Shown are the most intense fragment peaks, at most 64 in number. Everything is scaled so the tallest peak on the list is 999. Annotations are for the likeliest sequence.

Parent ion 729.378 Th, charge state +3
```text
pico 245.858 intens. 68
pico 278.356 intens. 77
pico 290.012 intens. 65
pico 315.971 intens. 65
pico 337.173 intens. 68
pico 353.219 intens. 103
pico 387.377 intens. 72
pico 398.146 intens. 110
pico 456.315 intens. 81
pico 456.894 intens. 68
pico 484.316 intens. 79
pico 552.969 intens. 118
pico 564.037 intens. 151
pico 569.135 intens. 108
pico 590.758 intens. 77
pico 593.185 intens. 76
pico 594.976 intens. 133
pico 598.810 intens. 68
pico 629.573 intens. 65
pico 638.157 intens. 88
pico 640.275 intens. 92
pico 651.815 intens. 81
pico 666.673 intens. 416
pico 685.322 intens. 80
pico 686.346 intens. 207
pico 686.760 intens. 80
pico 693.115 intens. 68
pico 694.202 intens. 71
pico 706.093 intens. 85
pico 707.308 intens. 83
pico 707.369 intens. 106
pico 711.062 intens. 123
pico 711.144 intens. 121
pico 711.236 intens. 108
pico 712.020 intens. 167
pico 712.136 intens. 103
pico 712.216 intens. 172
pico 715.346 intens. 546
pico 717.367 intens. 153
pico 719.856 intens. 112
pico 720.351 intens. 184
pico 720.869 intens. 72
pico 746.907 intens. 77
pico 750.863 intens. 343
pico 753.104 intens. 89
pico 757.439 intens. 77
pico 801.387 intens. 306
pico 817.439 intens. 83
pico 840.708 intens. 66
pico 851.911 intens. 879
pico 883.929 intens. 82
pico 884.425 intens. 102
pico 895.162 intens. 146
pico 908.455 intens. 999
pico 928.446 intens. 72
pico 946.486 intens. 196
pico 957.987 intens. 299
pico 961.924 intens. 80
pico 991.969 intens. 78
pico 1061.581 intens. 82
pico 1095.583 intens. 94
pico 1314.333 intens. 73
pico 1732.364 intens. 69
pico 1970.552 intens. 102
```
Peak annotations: 715.346 y(14)²⁺ | 750.863 y(15)²⁺ +A | 801.387 y(16)²⁺ +T | 851.911 y(17)²⁺ +T | 908.455 y(18)²⁺ +I | 957.987 y(19)²⁺ +V | 484.316 b(5) | 757.439 b(8) +TTA | 353.219 b(4)-H2O | 456.315 a(5)
Peptide: LGTVITTAGASGGVTYKPM(+15.99)MSK - 0.50; or LGTVITTAGASGGVTYKPMM(+15.99)SK - 0.40
Localization is not certain.
Precursor neutral mass: 2185.112 Da

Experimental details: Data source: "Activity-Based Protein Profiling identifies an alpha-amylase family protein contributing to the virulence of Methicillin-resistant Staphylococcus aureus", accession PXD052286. Sample organism: Staphylococcus aureus. Sample details: strain: USA300 JE2; material: cells; medium: tryptic soy agar with 100 mM MgCl2; time: 24 h growth; extract: streptavidin enrichment of probe-labelled proteins. Proteins were cut into peptides with trypsin. Recorded with CID fragmentation (instrument: LTQ Orbitrap).